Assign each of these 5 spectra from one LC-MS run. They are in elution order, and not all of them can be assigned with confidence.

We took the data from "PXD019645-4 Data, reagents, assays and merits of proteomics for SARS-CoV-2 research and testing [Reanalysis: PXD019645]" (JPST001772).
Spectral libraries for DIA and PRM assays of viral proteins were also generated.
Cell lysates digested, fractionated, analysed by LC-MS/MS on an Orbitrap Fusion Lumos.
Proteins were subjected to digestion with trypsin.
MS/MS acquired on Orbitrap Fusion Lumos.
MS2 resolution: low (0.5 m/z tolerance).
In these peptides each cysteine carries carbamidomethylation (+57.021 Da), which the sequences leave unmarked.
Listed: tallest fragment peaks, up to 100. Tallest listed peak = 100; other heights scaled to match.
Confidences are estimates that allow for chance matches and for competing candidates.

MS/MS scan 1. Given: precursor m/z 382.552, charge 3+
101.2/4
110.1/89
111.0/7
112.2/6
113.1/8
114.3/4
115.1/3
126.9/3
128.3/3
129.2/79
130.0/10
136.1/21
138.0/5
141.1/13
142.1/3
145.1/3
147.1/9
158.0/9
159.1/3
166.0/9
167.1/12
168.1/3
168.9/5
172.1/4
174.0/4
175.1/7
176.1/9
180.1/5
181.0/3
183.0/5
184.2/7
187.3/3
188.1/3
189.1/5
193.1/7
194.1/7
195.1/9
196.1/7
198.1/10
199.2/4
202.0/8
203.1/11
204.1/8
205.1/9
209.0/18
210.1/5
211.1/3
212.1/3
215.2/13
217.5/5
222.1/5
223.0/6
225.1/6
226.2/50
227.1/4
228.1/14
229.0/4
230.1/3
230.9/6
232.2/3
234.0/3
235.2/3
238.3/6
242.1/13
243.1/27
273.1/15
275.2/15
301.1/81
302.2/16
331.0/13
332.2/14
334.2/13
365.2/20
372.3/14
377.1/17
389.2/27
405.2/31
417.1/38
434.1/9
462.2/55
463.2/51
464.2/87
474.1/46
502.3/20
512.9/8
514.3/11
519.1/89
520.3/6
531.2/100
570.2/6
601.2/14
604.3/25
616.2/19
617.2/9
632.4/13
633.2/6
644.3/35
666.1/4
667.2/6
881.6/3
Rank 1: unassigned
Measured neutral mass: 1144.634 Da

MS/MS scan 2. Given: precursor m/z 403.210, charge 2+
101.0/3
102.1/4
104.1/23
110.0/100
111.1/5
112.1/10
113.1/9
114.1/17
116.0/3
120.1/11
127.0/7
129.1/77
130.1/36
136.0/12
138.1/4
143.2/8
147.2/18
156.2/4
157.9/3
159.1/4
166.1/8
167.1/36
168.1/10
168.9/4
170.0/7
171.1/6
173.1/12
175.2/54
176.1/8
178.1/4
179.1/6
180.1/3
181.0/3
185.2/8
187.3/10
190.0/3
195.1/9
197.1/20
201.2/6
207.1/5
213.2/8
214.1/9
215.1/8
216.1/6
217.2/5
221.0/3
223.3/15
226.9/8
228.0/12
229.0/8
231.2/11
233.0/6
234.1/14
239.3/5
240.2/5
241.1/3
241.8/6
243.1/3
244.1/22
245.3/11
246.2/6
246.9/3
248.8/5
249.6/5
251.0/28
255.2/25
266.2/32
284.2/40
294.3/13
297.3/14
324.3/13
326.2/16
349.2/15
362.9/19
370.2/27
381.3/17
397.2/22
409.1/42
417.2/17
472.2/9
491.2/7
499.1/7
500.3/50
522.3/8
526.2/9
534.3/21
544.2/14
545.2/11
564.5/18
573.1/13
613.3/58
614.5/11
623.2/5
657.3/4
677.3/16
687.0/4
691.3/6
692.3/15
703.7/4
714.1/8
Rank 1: no confident match
Measured neutral mass: 804.405 Da

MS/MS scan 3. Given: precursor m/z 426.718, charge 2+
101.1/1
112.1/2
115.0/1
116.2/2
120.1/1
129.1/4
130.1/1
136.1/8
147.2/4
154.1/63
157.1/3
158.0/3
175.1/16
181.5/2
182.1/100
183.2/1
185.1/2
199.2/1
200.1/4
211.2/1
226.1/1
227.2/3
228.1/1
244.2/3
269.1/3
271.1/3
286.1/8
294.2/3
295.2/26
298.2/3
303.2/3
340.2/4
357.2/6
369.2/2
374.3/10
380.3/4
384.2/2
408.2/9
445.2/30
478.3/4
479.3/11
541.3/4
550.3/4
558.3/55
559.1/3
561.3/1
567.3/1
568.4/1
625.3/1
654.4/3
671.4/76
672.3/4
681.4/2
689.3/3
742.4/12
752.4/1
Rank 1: no confident match
Measured neutral mass: 851.421 Da

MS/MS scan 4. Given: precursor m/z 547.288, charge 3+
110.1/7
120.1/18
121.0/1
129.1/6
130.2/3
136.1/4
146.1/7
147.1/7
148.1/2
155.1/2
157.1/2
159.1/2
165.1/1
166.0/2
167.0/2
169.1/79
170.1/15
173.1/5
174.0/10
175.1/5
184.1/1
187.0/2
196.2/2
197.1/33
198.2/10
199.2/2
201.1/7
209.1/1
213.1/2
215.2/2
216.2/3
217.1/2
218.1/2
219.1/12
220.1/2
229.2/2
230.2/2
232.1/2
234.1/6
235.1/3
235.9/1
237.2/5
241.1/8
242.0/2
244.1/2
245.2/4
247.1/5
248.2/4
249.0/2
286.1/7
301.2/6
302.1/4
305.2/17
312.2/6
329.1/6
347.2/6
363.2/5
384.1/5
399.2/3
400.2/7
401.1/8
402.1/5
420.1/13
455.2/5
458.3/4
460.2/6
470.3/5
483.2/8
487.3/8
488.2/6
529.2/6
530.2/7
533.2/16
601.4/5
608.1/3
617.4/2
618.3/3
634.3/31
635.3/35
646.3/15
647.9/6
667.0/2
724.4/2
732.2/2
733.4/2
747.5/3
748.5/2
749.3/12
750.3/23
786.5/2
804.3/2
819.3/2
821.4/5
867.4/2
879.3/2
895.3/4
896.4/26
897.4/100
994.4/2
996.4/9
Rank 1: no peptide assigned
Measured neutral mass: 1638.842 Da

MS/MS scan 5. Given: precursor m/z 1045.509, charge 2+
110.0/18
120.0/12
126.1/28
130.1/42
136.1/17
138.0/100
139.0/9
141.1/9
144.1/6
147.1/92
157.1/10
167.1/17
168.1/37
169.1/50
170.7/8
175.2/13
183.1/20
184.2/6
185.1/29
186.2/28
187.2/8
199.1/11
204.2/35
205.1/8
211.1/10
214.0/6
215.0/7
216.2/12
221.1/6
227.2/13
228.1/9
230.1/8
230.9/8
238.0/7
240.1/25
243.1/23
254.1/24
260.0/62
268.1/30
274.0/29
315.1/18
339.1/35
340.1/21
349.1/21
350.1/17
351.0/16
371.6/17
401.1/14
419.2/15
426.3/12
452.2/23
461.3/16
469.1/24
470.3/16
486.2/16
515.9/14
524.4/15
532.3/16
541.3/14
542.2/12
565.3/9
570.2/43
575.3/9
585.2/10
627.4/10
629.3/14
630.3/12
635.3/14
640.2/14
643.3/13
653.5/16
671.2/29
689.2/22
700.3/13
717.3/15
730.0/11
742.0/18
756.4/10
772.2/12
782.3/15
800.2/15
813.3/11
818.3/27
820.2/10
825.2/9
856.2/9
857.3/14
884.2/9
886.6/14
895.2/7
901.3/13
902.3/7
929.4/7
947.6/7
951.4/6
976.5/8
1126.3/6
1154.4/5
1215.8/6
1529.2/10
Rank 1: FTTPIEETGGEGCPAVALIQ (good, 85%) / something unlisted (speculative, 15%)
Elemental formula: C91H144N22O32S; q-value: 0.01; Measured neutral mass: 2089.003 Da
Annotation: 147.1 (y1+) | 221.1 (a2+) | 243.1 (y2-NH3+) | 260.0 (y2+) | 419.2 (a4+) | 532.3 (a5+) | 671.2 (b6-H2O+) | 689.2 (b6+) | 818.3 (b7+) | 901.3 (b8-H2O+) | 902.3 (b8-H2O+ isotope) | 976.5 (b9+) | 1154.4 (y12-NH3+)